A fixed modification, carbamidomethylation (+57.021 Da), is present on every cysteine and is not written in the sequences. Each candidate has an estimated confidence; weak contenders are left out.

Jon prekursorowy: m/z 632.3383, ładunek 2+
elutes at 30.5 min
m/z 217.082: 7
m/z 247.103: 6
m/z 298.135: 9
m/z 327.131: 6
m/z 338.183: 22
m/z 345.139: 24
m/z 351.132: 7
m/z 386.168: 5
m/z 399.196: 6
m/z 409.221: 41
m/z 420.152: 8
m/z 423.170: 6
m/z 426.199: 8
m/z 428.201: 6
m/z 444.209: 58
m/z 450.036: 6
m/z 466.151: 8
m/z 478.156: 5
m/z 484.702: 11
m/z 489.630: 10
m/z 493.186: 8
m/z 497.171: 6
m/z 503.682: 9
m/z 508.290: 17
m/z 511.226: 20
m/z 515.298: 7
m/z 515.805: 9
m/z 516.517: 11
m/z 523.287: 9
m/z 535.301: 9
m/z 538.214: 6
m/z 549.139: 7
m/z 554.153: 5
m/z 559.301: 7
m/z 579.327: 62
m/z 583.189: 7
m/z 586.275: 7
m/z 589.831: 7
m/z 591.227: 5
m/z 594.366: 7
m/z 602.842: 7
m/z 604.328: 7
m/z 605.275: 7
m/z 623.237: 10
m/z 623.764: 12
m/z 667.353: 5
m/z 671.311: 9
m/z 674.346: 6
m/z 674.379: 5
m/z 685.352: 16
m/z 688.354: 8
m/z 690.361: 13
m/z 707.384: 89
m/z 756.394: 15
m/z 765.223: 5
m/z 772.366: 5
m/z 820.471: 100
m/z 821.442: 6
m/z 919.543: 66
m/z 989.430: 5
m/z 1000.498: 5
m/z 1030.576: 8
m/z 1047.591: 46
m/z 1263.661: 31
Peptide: SEQVLQAVAYR (confidence 99%)
Mods: none | Formula: C55H90N16O18 | Monoisotopic mass: 1262.6619 Da | Precursor mass error: +0.1 ppm | Matched intensity: 62% | Bond coverage: 8 of 10 | Protein: DUF2336 domain-containing protein (CCNA_02408, A0A0H3CC06) | Residues: 173-183 | Neutral mass: 1262.662 Da | Stretches of unproven order: S1-E2, Y10-R11
Fragment assignments:
820.471  y_7
707.384  y_6
919.543  y_8
579.327  y_5
444.209  b_4
1047.591  y_9
409.221  y_3
345.139  b_3
338.183  y_2
508.290  y_4
685.352  b_6
756.394  b_7
690.361  y_6-NH3
1030.576  y_9-NH3
426.199  b_4-H2O
217.082  b_2
327.131  b_3-H2O
667.353  b_6-H2O

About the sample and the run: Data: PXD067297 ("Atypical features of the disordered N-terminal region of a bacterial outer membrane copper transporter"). Organism(s): Caulobacter vibrioides NA1000. Conditions of this sample: strain: NA1000; medium: PYE. The digestion used trypsin. Instrument for these spectra: timsTOF Pro.